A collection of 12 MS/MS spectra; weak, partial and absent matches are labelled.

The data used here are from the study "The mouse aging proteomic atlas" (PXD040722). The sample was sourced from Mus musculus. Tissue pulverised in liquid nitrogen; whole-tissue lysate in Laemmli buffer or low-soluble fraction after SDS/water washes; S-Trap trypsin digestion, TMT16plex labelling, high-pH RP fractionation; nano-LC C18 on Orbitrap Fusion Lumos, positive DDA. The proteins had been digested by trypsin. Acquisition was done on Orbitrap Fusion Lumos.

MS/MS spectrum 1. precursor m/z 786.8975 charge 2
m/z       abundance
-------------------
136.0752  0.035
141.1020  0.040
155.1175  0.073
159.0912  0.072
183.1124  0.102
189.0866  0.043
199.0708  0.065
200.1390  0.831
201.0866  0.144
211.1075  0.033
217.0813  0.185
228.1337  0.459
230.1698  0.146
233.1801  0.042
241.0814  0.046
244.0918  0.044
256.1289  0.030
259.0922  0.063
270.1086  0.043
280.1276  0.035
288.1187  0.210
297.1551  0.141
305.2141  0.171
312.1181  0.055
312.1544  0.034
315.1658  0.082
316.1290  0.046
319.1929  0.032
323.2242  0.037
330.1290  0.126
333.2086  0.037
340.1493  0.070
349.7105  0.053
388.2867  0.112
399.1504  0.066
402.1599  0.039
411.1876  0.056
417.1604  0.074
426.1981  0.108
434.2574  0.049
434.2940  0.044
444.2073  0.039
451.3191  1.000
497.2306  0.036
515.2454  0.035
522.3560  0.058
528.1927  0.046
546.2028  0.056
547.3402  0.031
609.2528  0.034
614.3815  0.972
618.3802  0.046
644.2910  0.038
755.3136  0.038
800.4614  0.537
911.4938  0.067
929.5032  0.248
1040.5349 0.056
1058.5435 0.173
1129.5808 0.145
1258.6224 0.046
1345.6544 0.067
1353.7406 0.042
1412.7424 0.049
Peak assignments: 451.3191 y1, 614.3815 y2, 800.4614 y3, 929.5032 y4, 1058.5435 y5, 1129.5808 y6, 1258.6224 y7, 1345.6544 y8, 228.1337 b2, 315.1658 b3, 444.2073 b4, 515.2454 b5, 644.2910 b6, 434.2940 y1-NH3, 911.4938 y4-H2O, 1040.5349 y5-H2O, 211.1075 b2-NH3, 297.1551 b3-H2O, 426.1981 b4-H2O, 497.2306 b5-H2O, 755.3136 b7-H2O, 200.1390 a2, 189.0866 SE-CO internal, 199.0708 SE-H2O internal, 201.0866 EA internal, 217.0813 SE internal, 241.0814 EE-H2O internal, 259.0922 EE internal, 270.1086 SEA-H2O internal, 288.1187 SEA internal, 312.1181 EAE-H2O internal, 316.1290 EW internal, 330.1290 EAE internal, 417.1604 SEAE internal, 136.0752 imm(Y), 159.0912 imm(W), 305.2141 tag ion
Ranked matches:
- NISEAEEWYK[+304.2071] [confident]
Bond coverage: 8 of 9
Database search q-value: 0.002

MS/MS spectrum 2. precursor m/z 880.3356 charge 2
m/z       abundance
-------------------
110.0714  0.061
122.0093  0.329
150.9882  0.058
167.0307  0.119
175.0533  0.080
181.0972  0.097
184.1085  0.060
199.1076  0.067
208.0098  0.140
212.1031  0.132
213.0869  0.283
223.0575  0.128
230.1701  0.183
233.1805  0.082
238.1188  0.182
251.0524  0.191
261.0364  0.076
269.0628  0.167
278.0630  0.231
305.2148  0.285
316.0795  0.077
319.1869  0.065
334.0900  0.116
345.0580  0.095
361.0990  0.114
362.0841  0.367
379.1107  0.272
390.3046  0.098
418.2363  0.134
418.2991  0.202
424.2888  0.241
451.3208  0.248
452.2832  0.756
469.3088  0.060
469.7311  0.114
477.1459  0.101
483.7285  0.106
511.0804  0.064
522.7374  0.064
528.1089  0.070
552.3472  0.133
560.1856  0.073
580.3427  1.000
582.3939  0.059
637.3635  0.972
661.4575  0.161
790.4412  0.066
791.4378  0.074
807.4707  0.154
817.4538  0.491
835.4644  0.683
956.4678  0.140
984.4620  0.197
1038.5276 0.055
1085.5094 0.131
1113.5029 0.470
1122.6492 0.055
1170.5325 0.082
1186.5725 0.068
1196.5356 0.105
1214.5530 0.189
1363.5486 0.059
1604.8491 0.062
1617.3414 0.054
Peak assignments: 269.0628 y2, 452.2832 b1, 580.3427 b2, 637.3635 b3, 835.4644 b5, 984.4620 b6, 1113.5029 b7, 1214.5530 b8, 1363.5486 b9, 251.0524 y2-H2O, 379.1107 y3-H2O, 528.1089 y4-H2O, 817.4538 b5-H2O, 1196.5356 b8-H2O, 424.2888 a1, 552.3472 a2, 807.4707 a5, 956.4678 a6, 1085.5094 a7, 181.0972 PT-H2O internal, 199.1076 PT internal, 278.0630 C[+45.9877]Q internal, 477.1459 PTC[+45.9877]E internal, 305.2148 tag ion
Ranked matches:
- [+304.2071]-FQGPTC[+45.9877]ETC[+45.9877]QTC[+45.9877] [fairly confident]

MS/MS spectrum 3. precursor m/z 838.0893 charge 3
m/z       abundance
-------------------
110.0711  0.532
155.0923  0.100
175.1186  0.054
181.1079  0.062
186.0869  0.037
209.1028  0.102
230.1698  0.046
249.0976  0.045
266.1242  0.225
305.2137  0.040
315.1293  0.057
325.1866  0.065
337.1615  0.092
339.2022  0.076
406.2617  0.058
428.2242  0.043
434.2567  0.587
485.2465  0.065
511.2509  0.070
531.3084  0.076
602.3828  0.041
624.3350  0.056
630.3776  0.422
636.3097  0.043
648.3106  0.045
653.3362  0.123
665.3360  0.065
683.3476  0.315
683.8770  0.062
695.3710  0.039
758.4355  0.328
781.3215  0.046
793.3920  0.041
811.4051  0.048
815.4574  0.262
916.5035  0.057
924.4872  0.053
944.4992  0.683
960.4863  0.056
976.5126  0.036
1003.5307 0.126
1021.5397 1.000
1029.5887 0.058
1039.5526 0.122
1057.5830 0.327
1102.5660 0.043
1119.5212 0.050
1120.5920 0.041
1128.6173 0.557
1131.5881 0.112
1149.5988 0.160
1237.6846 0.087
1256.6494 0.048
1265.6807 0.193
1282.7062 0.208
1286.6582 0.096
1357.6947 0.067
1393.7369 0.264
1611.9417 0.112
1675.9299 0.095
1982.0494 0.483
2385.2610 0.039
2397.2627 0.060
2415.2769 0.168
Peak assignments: 175.1186 y1, 781.3215 y7, 1119.5212 y10, 434.2567 b1, 531.3084 b2, 630.3776 b3, 758.4355 b4, 815.4574 b5, 944.4992 b6, 1057.5830 b7, 1128.6173 b8, 1265.6807 b9, 1393.7369 b10, 428.2242 y4-H3PO4, 485.2465 y5-H3PO4, 683.3476 y7-H3PO4, 811.4051 y8-H3PO4, 924.4872 y9-H3PO4, 1021.5397 y10-H3PO4, 1149.5988 y11-H3PO4, 1286.6582 y12-H3PO4, 1357.6947 y13-H3PO4, 624.3350 b9-H2O 2+, 1120.5920 b19-H3PO4 2+, 406.2617 a1, 602.3828 a3, 916.5035 a6, 1029.5887 a7, 1237.6846 a9, 181.1079 AH-CO internal, 186.0869 QG internal, 209.1028 AH internal, 266.1242 HQ internal, 315.1293 QGE internal, 325.1866 PVQ internal, 337.1615 AHQ internal, 339.2022 QPL internal, 511.2509 PVQGE internal, 110.0711 imm(H), 305.2137 tag ion
Ranked matches:
- [+304.2071]-EPVQGEIAHQPLQPTGPS[+79.9663]SR [tentative]
- [+304.2071]-EPVQGEIAHQPLQPTGPSS[+79.9663]R [tentative]
These differ only in where the modification sits.

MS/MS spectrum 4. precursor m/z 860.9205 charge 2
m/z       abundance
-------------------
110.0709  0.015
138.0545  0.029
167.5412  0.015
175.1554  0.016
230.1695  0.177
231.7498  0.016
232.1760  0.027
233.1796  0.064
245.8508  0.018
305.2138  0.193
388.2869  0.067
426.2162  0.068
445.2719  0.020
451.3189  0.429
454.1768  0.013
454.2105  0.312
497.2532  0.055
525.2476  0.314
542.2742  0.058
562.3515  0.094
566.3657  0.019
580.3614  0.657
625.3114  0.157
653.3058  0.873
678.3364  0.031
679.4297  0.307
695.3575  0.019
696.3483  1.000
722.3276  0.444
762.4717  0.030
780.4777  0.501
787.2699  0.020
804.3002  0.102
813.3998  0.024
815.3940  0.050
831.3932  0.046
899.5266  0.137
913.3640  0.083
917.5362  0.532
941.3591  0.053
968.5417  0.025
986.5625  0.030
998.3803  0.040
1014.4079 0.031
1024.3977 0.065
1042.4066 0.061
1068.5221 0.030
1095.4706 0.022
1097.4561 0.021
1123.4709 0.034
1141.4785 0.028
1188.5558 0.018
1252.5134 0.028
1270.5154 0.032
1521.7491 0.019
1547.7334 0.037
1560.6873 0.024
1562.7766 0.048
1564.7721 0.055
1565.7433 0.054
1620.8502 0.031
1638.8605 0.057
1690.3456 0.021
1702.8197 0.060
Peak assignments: 451.3189 y1, 580.3614 y2, 679.4297 y3, 780.4777 y4, 917.5362 y5, 1068.5221 y6, 454.2105 b1, 525.2476 b2, 653.3058 b3, 804.3002 b4, 941.3591 b5, 1042.4066 b6, 1141.4785 b7, 1270.5154 b8, 562.3515 y2-H2O, 762.4717 y4-H2O, 899.5266 y5-H2O, 787.2699 b4-NH3, 1024.3977 b6-H2O, 1123.4709 b7-H2O, 1252.5134 b8-H2O, 426.2162 a1, 497.2532 a2, 625.3114 a3, 913.3640 a5, 1014.4079 a6, 110.0709 imm(H), 305.2138 tag ion
Ranked matches:
- [+304.2071]-C[+45.9877]AQC[+47.9847]HTVEK[+304.2071] [tentative]

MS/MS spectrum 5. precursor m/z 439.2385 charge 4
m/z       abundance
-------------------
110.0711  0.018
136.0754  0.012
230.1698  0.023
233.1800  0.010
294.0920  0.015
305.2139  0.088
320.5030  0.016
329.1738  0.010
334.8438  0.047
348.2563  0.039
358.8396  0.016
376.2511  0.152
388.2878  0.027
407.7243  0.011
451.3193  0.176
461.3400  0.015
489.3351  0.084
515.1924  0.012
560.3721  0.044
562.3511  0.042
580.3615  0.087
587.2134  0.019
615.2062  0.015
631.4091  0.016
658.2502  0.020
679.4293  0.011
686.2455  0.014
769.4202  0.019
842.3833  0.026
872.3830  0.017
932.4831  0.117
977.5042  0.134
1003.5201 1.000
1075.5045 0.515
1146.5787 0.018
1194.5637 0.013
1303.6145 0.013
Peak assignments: 451.3193 y1, 580.3615 y2, 679.4293 y3, 1194.5637 y8, 376.2511 b1, 489.3351 b2, 560.3721 b3, 631.4091 b4, 1075.5045 b8, 1303.6145 b10, 562.3511 y2-H2O, 348.2563 a1, 461.3400 a2, 136.0754 imm(Y), 305.2139 tag ion
Ranked matches:
- [+304.2071]-ALAAAGYDVEK[+304.2071] plus a calcium ion in place of two protons (+37.947 Da), site not determined [fairly confident]

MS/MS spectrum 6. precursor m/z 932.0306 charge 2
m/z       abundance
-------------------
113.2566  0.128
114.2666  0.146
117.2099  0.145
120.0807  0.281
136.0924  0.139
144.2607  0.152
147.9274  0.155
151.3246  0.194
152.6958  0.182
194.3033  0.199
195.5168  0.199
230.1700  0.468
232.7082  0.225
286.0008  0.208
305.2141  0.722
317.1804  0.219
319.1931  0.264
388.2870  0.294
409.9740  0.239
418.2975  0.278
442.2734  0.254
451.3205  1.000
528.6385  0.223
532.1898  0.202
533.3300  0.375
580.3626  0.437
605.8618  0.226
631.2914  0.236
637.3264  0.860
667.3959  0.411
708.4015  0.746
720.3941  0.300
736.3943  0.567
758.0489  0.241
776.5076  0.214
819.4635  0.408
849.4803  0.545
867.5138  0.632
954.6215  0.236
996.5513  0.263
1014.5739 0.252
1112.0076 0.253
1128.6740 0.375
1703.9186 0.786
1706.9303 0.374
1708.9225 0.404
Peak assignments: 451.3205 y1, 580.3626 y2, 667.3959 y3, 867.5138 y5, 1014.5739 y6, 637.3264 b2, 736.3943 b3, 849.4803 b4, 996.5513 b5, 708.4015 a3, 120.0807 imm(F), 305.2141 tag ion
Ranked matches:
- [+304.2071]-NW[+31.9898]VLFSLSEK[+304.2071] [fairly confident]
Bond coverage: 7 of 9
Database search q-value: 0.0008

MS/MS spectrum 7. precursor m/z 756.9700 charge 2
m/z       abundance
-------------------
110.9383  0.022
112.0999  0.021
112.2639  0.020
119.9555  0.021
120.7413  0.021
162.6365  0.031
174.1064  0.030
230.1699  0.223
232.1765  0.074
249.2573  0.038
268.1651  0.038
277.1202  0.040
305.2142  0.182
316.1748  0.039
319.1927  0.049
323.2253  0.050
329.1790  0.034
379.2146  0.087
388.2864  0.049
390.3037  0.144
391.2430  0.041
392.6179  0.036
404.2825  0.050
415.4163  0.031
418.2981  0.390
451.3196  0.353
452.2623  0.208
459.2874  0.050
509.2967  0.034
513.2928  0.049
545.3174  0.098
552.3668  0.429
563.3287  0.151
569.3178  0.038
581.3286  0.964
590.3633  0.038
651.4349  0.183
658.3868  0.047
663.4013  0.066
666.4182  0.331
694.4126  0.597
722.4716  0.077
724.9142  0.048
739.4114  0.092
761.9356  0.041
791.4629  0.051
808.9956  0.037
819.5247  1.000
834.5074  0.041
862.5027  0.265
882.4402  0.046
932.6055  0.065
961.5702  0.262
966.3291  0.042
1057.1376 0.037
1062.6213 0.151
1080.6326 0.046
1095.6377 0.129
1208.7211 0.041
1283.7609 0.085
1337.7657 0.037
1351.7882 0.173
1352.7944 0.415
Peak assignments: 451.3196 y1, 552.3668 y2, 651.4349 y3, 722.4716 y4, 819.5247 y5, 932.6055 y6, 1095.6377 y7, 418.2981 b1, 581.3286 b2, 694.4126 b3, 791.4629 b4, 862.5027 b5, 961.5702 b6, 1062.6213 b7, 390.3037 a1, 666.4182 a3, 834.5074 a5, 268.1651 PAV internal, 277.1202 M[+31.9898]I internal, 305.2142 tag ion
Ranked matches:
- [+304.2071]-LM[+31.9898]IPAVTK[+304.2071] [fairly confident]
Bond coverage: 7 of 7
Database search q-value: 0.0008

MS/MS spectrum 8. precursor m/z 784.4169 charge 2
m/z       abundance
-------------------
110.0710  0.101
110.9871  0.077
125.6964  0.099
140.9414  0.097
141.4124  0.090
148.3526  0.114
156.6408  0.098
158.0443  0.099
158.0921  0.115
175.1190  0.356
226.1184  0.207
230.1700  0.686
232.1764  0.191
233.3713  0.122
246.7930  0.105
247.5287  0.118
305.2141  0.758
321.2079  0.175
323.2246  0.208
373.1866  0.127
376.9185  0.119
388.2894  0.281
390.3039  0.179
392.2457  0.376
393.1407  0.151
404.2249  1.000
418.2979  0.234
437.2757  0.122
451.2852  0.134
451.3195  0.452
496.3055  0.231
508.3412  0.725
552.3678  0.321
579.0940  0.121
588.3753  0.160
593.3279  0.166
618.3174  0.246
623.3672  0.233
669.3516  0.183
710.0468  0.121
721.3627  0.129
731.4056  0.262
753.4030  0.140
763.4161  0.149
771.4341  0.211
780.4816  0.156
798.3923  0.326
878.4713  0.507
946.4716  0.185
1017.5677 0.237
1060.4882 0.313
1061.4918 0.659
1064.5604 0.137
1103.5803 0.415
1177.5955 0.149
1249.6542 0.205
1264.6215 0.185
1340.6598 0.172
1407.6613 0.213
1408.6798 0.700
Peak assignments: 451.3195 y1, 508.3412 y2, 623.3672 y3, 392.2457 b1, 669.3516 b3, 798.3923 b4, 1060.4882 b6, 753.4030 y4-NH3, 451.2852 a2, 305.2141 tag ion
Ranked matches:
- [+304.2071]-SSW[+3.9949]EFDGK[+304.2071] [fairly confident]
Bond coverage: 6 of 7
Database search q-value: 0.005

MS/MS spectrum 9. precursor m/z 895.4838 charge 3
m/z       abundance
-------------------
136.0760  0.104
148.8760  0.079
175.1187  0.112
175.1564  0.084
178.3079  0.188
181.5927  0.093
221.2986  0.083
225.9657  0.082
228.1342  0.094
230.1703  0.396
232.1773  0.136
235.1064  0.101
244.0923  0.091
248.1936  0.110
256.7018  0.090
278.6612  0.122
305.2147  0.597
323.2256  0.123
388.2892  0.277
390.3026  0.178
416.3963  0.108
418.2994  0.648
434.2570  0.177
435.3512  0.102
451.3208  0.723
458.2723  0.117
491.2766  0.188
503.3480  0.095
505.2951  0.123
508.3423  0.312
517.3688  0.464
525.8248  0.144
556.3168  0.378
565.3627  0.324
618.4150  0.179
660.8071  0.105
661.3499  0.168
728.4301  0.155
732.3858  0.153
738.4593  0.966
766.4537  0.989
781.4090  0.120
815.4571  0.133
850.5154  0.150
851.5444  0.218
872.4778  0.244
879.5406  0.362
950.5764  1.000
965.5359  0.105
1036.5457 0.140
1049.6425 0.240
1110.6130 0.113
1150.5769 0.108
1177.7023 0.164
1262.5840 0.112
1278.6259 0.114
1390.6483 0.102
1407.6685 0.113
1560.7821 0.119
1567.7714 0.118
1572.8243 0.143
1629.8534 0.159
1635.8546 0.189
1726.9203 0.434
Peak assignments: 451.3208 y1, 565.3627 y2, 728.4301 y3, 815.4571 y4, 872.4778 y5, 1278.6259 y8, 1407.6685 y9, 556.3168 b3, 278.6612 b3 2+, 766.4537 b5, 879.5406 b6, 950.5764 b7, 1049.6425 b8, 1177.7023 b9, 1390.6483 y9-NH3, 738.4593 a5, 851.5444 a6, 136.0760 imm(Y), 305.2147 tag ion
Ranked matches:
- [+304.2071]-HGGPIIAVQVENEYGSYNK[+304.2071] selected as M+1 [confident]
Bond coverage: 13 of 18
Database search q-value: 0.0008

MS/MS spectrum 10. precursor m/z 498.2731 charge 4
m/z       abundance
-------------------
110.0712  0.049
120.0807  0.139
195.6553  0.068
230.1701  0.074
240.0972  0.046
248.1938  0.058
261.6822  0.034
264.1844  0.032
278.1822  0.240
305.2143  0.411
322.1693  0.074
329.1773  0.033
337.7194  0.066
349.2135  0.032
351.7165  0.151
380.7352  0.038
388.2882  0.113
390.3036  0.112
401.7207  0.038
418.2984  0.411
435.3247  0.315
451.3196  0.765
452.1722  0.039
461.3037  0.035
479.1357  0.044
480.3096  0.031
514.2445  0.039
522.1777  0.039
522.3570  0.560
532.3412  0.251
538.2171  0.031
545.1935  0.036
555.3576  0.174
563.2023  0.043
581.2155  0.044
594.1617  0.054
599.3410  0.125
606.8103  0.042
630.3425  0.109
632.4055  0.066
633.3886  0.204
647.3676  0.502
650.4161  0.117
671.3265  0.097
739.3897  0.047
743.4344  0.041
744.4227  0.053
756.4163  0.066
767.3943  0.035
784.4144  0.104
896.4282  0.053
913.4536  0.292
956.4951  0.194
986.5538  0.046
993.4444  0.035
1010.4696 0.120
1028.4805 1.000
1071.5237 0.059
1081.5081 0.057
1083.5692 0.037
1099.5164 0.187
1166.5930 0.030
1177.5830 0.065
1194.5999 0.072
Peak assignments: 451.3196 y1, 522.3570 y2, 261.6822 y2 2+, 650.4161 y3, 418.2984 b1, 532.3412 b2, 647.3676 b3, 913.4536 b5, 1028.4805 b6, 1099.5164 b7, 632.4055 y3-H2O, 633.3886 y3-NH3, 606.8103 y8-H2O 2+, 630.3425 b3-NH3, 896.4282 b5-NH3, 1010.4696 b6-H2O, 1081.5081 b7-H2O, 1194.5999 b8-H2O, 390.3036 a1, 1071.5237 a7, 305.2143 tag ion
Ranked matches:
- [+304.2071]-LNDLEDALQQAK[+304.2071], carrying an aluminium ion in place of three protons (+23.958 Da) at an undetermined site [fairly confident]

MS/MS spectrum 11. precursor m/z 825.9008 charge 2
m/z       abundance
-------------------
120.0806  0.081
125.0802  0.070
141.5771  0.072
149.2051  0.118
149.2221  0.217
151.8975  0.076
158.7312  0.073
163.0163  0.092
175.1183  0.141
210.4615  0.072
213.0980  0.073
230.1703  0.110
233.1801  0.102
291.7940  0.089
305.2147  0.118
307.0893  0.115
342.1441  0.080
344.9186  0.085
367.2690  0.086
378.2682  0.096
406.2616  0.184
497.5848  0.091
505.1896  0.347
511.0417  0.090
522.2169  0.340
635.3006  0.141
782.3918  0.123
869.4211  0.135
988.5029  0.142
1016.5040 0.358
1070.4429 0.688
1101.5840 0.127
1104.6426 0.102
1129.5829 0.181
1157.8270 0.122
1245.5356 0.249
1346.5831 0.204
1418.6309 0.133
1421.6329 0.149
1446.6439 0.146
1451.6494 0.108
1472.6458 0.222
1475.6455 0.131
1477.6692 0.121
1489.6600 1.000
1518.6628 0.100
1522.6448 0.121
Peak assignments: 175.1183 y1, 522.2169 y4, 635.3006 y5, 1245.5356 y10, 406.2616 b1, 782.3918 b4, 869.4211 b5, 1016.5040 b6, 1129.5829 b7, 307.0893 y2-NH3, 505.1896 y4-NH3, 1070.4429 y8-NH3, 378.2682 a1, 988.5029 a6, 1101.5840 a7, 120.0806 imm(F), 305.2147 tag ion
Ranked matches:
- [+304.2071]-TGTW[+31.9898]SFLPTC[+45.9877]R [tentative]

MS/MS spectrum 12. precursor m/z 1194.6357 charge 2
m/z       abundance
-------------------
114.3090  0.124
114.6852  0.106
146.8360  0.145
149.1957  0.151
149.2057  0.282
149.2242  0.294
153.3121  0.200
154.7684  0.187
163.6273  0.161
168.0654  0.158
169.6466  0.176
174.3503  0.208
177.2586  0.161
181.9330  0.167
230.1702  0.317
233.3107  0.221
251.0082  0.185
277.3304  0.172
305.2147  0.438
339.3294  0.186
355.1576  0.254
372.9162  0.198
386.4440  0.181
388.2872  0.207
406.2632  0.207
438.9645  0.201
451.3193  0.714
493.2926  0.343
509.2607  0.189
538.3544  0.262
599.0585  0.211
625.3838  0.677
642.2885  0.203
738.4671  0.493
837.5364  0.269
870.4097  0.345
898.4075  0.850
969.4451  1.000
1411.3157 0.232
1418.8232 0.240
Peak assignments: 451.3193 y1, 538.3544 y2, 625.3838 y3, 738.4671 y4, 837.5364 y5, 1418.8232 y10, 406.2632 b1, 493.2926 b2, 642.2885 b3, 898.4075 b5, 969.4451 b6, 870.4097 a5, 305.2147 tag ion
Ranked matches:
- [+304.2071]-TSC[+45.9877]QQAPEQVQVLSSK[+304.2071] selected as M+1 [fairly confident]